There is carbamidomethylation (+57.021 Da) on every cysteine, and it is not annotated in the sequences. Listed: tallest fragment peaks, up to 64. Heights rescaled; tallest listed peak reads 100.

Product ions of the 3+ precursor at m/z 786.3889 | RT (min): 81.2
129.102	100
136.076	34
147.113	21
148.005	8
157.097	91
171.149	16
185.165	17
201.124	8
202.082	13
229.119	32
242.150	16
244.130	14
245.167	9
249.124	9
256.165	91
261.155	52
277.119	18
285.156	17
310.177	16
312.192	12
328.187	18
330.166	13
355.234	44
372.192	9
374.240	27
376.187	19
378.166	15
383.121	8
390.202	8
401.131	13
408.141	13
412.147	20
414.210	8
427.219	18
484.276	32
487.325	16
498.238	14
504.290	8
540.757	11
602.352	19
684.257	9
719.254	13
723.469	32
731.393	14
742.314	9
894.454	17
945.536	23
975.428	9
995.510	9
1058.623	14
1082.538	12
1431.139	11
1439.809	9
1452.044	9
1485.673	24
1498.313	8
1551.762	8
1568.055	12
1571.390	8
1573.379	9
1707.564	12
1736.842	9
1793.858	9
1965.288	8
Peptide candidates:
1) (carb)-IVVEFLQSNSDSTYEDLINK (confident, 99%)
Modifications: carbamylation on the N-terminus
Calculated mass: 2356.1434 Da
Error: +0.6 ppm
Species: Homo sapiens
Order taken from the database: F5-Q7, S8-D11
Ion assignments: 129.102: a1; 136.076: Y immonium; 147.113: y1; 157.097: b1; 201.124: internal VE-CO; 202.082: internal SN; 229.119: internal VE; 242.150: internal LQ; 244.130: y2-NH3; 249.124: internal EF-CO; 256.165: b2; 261.155: y2; 277.119: internal EF; 310.177: internal VVE-H2O; 328.187: internal VVE; 355.234: b3; 372.192: internal EFL-H2O; 374.240: y3; 376.187: internal VEF; 390.202: internal EFL; 408.141: internal YED; 484.276: b4; 487.325: y4; 602.352: y5; 731.393: y6; 894.454: y7; 995.510: y8; 1082.538: y9; 1485.673: y13

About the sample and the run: Biological source: Homo sapiens. Conditions of this sample: clinical group: histologically normal; time: adult; material: CD4+ T cells; extract: basic reversed-phase peptide fractionation; method: basic reversed-phase fractionation, LTQ Orbitrap Elite; fraction: 18. Proteins were proteolysed with trypsin. Fragmentation technique: HCD.